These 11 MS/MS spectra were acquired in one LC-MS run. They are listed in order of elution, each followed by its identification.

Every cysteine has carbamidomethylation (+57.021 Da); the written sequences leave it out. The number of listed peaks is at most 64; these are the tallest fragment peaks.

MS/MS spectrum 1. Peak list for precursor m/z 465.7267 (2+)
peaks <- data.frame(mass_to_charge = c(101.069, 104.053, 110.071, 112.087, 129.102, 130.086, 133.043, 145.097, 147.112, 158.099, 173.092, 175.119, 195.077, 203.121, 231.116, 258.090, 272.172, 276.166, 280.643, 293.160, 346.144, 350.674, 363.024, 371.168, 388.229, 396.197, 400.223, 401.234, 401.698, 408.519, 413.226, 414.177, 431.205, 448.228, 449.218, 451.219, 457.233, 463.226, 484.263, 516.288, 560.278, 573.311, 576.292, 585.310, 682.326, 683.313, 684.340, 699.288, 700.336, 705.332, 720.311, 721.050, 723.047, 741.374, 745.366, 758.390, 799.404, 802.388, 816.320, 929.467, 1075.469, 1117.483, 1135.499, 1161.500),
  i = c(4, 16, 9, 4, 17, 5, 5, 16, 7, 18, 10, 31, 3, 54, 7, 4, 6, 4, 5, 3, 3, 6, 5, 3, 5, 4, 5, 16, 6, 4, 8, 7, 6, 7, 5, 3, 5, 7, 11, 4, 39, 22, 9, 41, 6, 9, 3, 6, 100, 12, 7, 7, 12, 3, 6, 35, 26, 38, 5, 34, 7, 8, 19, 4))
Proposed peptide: MVDTAHTR (0.99)
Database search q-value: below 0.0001
Protein: Cilia- and flagella-associated protein 58 central coiled coil domain-containing protein (g.34947, A0A1B6ES40)
What each peak is:
y_6	700.336
a_2	203.121
y_5	585.310
y_1	175.119
y_7	799.404
imm. M	104.053
TA-CO internal	145.097
y_4	484.263
TA internal	173.092
y_6-NH3	683.313
imm. H	110.071
y_3	413.226
b_2	231.116
y_6-H2O	682.326
y_6++	350.674
y_2	276.166
y_3-NH3	396.197
imm. R-NH3	112.087
y_5++	293.160
b_3	346.144

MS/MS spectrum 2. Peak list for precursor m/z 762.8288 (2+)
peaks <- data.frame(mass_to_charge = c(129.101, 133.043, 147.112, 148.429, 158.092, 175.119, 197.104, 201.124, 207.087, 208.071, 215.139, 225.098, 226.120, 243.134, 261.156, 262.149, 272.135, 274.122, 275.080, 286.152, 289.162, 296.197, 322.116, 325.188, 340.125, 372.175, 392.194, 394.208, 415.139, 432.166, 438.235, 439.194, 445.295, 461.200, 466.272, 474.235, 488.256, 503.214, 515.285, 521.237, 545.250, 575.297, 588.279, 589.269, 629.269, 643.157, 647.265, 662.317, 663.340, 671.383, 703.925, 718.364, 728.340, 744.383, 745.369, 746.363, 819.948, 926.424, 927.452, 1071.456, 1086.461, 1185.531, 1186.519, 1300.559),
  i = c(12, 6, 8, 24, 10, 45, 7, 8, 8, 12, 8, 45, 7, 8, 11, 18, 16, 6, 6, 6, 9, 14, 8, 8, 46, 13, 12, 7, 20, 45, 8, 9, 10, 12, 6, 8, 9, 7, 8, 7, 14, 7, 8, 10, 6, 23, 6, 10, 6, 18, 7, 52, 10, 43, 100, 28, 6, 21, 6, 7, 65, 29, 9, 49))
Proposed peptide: SHDVCYTSAGTGNR (0.99)
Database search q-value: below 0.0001
Protein: Uncharacterized protein (g.44860, A0A1B6ELW1)
What each peak is:
y_10	1086.461
y_12	1300.559
b_3	340.125
y_1	175.119
b_7++	432.166
b_2	225.098
y_11	1185.531
y_9	926.424
y_2-NH3	272.135
y_7	662.317
y_1-NH3	158.092
b_4	439.194
y_2	289.162
b_3-H2O	322.116
b_2-H2O	207.087
a_2	197.104
imm. C(cam)	133.043

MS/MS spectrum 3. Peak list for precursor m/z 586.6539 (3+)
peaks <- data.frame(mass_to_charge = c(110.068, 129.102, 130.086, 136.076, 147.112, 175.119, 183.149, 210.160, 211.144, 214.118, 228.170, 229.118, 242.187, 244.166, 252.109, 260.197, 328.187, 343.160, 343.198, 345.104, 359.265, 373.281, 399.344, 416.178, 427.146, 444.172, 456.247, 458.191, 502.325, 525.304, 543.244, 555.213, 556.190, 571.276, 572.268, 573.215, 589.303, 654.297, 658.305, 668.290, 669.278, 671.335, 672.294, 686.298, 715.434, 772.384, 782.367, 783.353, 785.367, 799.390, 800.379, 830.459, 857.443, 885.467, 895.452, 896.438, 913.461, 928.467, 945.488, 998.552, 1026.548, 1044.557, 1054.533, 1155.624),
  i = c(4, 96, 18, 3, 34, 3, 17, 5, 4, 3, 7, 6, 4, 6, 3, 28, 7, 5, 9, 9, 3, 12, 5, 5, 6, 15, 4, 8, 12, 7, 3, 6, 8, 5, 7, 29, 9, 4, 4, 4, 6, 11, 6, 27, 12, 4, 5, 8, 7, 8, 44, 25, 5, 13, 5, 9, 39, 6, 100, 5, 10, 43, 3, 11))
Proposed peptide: NHLQHLNIAKPPTM[Oxidation]K (0.90)
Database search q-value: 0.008
What each peak is:
y_1-H2O	129.102
y_1	147.112
y_1-NH3	130.086
y_5	589.303
y_5-NH3	572.268
y_5-CH4SO	525.304
y_9-NH3	998.552
b_7	857.443
b_2	252.109

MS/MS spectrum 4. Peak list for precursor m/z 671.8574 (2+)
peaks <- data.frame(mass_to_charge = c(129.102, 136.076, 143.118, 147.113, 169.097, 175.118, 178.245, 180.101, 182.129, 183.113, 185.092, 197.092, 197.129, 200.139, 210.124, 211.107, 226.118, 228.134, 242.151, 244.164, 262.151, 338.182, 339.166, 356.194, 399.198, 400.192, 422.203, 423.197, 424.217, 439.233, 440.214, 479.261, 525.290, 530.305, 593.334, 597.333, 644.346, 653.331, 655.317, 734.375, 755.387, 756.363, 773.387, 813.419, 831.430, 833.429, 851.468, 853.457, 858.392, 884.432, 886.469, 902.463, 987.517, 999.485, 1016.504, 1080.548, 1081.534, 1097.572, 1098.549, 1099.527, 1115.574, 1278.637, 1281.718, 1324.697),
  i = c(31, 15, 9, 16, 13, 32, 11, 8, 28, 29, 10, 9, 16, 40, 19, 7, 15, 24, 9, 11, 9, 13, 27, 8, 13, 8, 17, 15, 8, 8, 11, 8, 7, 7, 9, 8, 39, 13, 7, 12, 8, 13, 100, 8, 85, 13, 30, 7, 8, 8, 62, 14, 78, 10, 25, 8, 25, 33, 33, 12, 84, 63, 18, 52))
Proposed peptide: QVQTIENLNQR (0.99)
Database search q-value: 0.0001
Protein: Cilia- and flagella-associated protein 58 central coiled coil domain-containing protein (g.34947, A0A1B6ES40)
What each peak is:
y_6	773.387
y_9	1115.574
y_8	987.517
y_7	886.469
a_2	200.139
y_5	644.346
y_9-H2O	1097.572
y_9-NH3	1098.549
y_1	175.118
b_3-NH3	339.166
b_2	228.134
b_2-H2O	210.124
y_6-NH3	756.363
b_3-H2O	338.182
b_4-NH3	440.214
b_3	356.194
y_3-NH3	400.192
b_4-H2O	439.233
y_6-H2O	755.387
b_2-NH3	211.107
y_4	530.305

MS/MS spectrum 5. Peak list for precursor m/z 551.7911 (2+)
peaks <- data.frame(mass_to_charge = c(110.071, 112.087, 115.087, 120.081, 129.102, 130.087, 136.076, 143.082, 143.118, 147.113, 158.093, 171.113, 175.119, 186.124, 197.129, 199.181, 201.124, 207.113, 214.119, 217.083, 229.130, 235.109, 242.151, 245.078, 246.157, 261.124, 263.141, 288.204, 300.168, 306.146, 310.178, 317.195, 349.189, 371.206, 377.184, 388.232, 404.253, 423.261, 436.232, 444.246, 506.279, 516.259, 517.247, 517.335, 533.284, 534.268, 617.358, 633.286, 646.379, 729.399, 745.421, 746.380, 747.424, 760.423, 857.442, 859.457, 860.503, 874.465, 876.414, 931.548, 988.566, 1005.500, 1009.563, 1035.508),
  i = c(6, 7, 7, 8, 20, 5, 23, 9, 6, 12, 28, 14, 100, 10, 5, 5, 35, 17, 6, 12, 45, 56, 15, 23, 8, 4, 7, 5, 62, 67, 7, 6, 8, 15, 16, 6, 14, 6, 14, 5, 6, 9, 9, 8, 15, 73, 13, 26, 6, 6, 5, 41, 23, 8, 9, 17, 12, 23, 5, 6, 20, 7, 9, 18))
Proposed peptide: DLNNEIGSLK (0.90)
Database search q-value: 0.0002
Protein: Uncharacterized protein (g.30735, A0A1B6FGM1)
What each peak is:
a_2	201.124
y_8	874.465
y_1-H2O	129.102
y_4	404.253
y_1	147.113
y_8-NH3	857.442
y_5	517.335
y_7	760.423
y_6	646.379
y_1-NH3	130.087

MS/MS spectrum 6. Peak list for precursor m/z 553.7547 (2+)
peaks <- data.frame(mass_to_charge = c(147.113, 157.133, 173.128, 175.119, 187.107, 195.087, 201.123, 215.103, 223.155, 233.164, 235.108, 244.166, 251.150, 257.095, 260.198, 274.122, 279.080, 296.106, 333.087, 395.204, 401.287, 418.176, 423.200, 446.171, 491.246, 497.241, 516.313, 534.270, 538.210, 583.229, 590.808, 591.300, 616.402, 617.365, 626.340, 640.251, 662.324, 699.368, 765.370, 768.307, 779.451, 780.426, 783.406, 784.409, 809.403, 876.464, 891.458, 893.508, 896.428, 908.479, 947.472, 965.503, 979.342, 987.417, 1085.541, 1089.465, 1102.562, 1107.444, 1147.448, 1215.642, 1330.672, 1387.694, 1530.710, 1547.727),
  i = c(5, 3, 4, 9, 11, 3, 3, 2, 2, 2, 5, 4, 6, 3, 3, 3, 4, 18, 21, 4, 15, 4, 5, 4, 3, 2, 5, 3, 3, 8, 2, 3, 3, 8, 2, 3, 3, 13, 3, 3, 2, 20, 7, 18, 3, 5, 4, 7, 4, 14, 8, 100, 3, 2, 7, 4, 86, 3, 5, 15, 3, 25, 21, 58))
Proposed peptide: CYGTSMFLK (0.90)
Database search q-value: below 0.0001
What each peak is:
a_2	296.106
y_7	783.406
y_1	147.113
y_2	260.198
Probable second peptide in the scan: ICGDIHGQYTDLLR/3 at m/z 554.28, with y_1 175.119, b_2 274.122, y_3 401.287, b_4 446.171, y_4 516.313, y_5 617.365, y_6 780.426, y_7 908.479, y_8 965.503, y_9 1102.562, y_10 1215.642, y_11 1330.672, y_12 1387.694, y_13 1547.727

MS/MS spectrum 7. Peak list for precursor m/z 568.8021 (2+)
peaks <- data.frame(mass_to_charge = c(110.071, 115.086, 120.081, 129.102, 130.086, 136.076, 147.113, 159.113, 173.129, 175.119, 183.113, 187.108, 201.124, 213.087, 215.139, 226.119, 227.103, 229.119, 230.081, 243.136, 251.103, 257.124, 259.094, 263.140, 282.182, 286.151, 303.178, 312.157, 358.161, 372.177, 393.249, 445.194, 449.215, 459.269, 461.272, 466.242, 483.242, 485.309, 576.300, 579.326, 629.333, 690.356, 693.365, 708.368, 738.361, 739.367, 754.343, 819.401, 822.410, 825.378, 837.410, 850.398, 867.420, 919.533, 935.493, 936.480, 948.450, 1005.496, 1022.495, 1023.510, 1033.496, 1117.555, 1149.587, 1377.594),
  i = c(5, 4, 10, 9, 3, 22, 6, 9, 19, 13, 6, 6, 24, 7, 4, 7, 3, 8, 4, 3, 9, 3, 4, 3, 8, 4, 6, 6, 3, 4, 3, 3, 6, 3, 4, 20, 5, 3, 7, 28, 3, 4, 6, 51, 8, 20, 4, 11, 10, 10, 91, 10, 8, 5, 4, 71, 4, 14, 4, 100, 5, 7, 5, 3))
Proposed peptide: ISVEELYQR (0.99)
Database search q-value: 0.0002
What each peak is:
y_8	1023.510
y_6	837.410
y_7	936.480
y_5	708.368
y_4	579.326
b_2	201.124
imm. Y	136.076
y_3	466.242
a_2	173.129
y_8-H2O	1005.496
y_1	175.119
y_6-H2O	819.401
SV-CO internal	159.113
b_3-H2O	282.182
VE internal	229.119
SV internal	187.108
y_2	303.178
y_3-NH3	449.215
b_2-H2O	183.113
y_2-NH3	286.151
EEL internal	372.177
y_5-H2O	690.356
EL-CO internal	215.139
EE internal	259.094
VEE internal	358.161
SVEE internal	445.194
EL internal	243.136

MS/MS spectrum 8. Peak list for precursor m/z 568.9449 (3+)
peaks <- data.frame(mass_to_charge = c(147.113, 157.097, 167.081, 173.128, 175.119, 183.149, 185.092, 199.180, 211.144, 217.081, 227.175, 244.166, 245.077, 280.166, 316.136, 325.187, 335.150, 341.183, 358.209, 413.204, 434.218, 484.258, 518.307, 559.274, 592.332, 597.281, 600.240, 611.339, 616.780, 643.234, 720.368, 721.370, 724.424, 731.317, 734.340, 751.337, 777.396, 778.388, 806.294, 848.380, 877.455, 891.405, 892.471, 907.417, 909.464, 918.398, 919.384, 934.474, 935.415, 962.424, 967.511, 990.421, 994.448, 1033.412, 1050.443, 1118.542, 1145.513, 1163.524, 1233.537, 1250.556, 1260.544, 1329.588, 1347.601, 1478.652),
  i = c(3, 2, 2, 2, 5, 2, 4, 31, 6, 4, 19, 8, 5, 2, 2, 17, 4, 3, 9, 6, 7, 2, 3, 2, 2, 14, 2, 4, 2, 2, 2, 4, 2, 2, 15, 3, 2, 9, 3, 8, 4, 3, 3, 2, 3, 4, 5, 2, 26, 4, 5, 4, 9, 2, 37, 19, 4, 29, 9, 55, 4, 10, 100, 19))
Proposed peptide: IIMPSLDSNHYVCR (0.99)
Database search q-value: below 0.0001
Protein: FAD-binding PCMH-type domain-containing protein (g.35130, A0A1B6GZG4)
What each peak is:
y_11	1347.601
y_10	1250.556
y_8	1050.443
a_2	199.180
y_9	1163.524
y_7	935.415
y_12	1478.652
b_2	227.175
y_5	734.340
y_4	597.281
y_10-NH3	1233.537
y_6	848.380
y_3	434.218
PSLD internal	413.204
y_1	175.119
PS internal	185.092
y_2	335.150
y_9-H2O	1145.513
y_12-NH3++	731.317
y_10-H2O++	616.780
PS-H2O internal	167.081
PS-CO internal	157.097
y_8-NH3	1033.412

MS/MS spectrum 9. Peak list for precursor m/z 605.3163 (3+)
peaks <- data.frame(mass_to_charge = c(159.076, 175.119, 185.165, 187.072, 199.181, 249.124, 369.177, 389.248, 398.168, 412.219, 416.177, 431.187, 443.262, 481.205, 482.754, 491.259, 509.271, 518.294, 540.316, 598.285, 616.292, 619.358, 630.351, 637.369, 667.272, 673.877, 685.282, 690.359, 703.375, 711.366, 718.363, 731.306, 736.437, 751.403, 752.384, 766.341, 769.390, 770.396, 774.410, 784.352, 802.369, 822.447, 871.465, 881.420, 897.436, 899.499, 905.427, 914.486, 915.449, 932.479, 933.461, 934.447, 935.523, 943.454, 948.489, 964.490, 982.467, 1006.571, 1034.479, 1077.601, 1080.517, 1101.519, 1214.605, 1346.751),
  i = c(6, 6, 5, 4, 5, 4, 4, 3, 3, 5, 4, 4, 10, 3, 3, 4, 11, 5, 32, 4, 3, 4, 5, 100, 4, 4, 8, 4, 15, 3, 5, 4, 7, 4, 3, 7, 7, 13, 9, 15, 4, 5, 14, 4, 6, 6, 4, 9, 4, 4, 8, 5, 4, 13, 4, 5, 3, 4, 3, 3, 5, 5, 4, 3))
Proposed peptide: DATGADATVIYVPPPGAAK (0.90)
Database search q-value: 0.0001
Protein: CoA-binding domain-containing protein (g.8941, A0A1B6EQS4)
What each peak is:
y_7	637.369
y_6	540.316
b_9-H2O	784.352
y_5	443.262
b_8-H2O	685.282
y_8	736.437
y_9	899.499
a_2	159.076
b_10-H2O	897.436
PPPGAA internal	491.259
b_10	915.449
b_5	416.177
b_2	187.072
b_5-H2O	398.168

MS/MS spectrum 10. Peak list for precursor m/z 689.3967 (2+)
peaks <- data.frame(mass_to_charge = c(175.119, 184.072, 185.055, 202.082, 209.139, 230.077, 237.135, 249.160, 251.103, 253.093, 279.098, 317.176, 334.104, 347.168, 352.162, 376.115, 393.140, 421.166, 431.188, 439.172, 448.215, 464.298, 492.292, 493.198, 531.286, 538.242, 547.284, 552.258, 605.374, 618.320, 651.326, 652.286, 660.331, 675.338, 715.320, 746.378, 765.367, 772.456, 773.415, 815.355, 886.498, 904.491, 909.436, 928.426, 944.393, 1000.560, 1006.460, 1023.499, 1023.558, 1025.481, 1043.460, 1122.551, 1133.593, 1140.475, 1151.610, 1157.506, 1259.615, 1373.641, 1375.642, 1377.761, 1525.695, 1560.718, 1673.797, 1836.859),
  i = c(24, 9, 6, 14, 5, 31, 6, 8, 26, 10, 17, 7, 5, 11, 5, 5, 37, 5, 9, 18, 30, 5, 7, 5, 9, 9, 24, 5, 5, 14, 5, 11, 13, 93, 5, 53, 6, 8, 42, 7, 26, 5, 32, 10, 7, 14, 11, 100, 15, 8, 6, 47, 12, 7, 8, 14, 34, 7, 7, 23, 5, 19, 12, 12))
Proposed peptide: LLQHILEAVADR (0.99)
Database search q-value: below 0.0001
Protein: Dynein regulatory complex protein 1 (g.11809, A0A1B6H2U9)
What each peak is:
y_7	773.415
y_8	886.498
y_1	175.119
y_9	1023.558
y_6	660.331
y_5	531.286
y_10	1151.610
b_4	492.292
b_5	605.374
a_4	464.298
Probable second peptide in the scan: NDYIWDHVNYAGAVTGDR/3 at m/z 689.32, with b_2 230.077, y_3 347.168, b_3 393.140, y_4 448.215, y_5 547.284, y_6 618.320, y_7 675.338, y_8 746.378, y_9 909.436, b_7 944.393, b_8 1043.460, y_11 1122.551, b_9 1157.506, y_12 1259.615, y_14 1560.718, y_15 1673.797, y_16 1836.859

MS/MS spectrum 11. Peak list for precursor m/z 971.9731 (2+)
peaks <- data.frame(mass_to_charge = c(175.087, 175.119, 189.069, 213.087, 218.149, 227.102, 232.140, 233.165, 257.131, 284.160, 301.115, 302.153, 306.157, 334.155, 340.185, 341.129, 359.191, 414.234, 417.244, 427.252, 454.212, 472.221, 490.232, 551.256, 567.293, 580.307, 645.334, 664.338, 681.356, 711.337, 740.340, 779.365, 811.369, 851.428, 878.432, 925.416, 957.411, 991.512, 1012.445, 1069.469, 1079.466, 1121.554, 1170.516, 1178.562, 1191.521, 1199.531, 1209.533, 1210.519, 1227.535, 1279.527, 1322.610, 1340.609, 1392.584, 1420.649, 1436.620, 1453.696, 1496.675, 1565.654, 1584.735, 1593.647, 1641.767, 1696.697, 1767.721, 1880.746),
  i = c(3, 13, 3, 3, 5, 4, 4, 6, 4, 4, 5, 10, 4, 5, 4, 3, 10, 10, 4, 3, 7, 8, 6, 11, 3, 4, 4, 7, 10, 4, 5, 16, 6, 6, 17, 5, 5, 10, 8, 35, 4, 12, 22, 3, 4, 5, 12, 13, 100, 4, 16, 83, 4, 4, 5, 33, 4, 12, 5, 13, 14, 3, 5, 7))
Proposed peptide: STIGMIIGTGSNACYLER (0.99)
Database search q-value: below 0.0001
Protein: Phosphotransferase (g.34410, A0A1B6GD76)
What each peak is:
y_11	1227.535
y_9	1069.469
y_13	1453.696
y_10	1170.516
y_12-H2O	1322.610
y_15	1641.767
y_11-NH3	1210.519
y_1	175.119
y_11-H2O	1209.533
IGM internal	302.153
b_4	359.191
b_5-H2O	472.221
y_8	1012.445
y_6	811.369
b_5	490.232
y_5	740.340
y_7	925.416
y_14	1584.735
y_4	580.307
y_3	417.244
b_3-H2O	284.160
GM internal	189.069

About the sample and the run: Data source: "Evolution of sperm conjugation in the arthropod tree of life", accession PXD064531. Sample conditions: organism: Cuerna striata; material: spermatostyles (pooled from several males); extract: SDS-PAGE gel slice, in-gel tryptic digest; fraction: gel slice 2. Digested with trypsin. Source instrument: Orbitrap Fusion Lumos.